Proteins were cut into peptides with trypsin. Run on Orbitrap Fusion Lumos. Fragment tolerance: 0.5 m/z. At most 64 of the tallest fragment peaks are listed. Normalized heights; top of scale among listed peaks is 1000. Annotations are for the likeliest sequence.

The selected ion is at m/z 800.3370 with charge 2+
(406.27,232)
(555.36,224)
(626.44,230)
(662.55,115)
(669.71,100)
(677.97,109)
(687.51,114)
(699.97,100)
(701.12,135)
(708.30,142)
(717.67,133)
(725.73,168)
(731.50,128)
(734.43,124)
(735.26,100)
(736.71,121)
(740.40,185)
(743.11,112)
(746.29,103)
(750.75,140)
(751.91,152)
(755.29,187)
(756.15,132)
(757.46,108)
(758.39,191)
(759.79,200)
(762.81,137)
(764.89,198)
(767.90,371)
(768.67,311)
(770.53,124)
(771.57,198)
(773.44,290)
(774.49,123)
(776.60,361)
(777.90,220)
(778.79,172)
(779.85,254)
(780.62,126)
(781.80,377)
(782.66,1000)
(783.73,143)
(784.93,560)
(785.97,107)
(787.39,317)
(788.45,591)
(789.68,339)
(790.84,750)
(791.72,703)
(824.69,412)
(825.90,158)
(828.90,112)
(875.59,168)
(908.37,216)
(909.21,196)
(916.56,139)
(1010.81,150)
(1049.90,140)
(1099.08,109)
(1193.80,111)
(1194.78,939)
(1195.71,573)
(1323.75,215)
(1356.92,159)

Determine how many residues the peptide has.
13 residues.

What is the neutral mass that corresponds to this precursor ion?
1598.659 Da, found by subtracting 1.00728 from the m/z and multiplying the difference by 2.

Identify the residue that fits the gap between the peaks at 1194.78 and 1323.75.
The distance between the peaks is 128.97, which fits the residue mass of glutamate (E), 129.04.

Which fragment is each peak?
824.69: y7, 1010.81: y8 +W, 1194.78: y10 +PS, 1323.75: y11 +E, 662.55: y11²⁺, 406.27: b3 +M[+15.9949]EE, 776.60: b6 +PSW, 1193.80: b10, 758.39: b6-H2O, 790.84: precursor-H2O²⁺, 1195.71: y10 M+1

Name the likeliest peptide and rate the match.
1) M[+15.9949]EEPSWSDNTYPK (prob. 95%)

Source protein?
ATP-binding cassette transporter, subfamily I, member 12, SmABCI12 (SmABCI12, D8RDB1), residues 116 to 128 (not unique: other genes encoding it, 1).

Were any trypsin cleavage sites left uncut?
Count: 0.

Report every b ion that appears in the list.
b3, b6 and b10.

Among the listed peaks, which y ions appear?
y7, y8, y10 and y11.